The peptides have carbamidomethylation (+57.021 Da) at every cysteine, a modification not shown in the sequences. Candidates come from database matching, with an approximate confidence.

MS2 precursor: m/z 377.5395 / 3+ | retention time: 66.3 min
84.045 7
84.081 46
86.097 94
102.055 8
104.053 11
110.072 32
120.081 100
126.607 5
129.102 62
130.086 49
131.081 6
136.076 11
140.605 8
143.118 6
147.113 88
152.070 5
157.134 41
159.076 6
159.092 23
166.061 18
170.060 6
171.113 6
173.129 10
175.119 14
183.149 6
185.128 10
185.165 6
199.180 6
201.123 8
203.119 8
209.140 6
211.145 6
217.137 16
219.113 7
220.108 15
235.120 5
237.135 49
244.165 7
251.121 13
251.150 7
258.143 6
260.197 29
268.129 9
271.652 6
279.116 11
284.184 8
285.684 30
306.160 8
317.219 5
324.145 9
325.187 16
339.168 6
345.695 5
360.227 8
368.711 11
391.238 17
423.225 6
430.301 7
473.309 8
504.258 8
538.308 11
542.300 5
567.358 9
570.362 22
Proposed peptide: VHPTSAFMIK (confidence 0.99)
PTMs: none | Theoretical neutral mass: 1129.5954 Da | Intensity explained: 59% | Bonds covered: 5 of 9 | Source protein: J domain-containing protein (dnj-9, P91243) | Protein's organism: Caenorhabditis elegans | Precursor neutral mass: 1129.597 Da | Residues the ladder does not order: V1-H2, P3-A6
Peak labels:
ion	m/z
y1	147.113
y2	260.197
y3	391.238
y4	538.308
b2	237.135
y1-H2O	129.102
y1-NH3	130.086
b5-H2O	504.258
a2	209.140
internal SA-CO	131.081
internal SA	159.076
internal AF	219.113
internal HP	235.120
internal FM-CO	251.121
internal FM	279.116
immonium K-NH3	84.081
immonium L/I	86.097
immonium M	104.053
immonium H	110.072
immonium F	120.081

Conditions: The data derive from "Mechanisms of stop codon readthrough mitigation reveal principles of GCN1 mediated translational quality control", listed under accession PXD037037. Organisms in this study: Caenorhabditis elegans and Homo sapiens. Enzyme used for proteolysis: trypsin. Spectra from Q Exactive HF, fragmentation method HCD.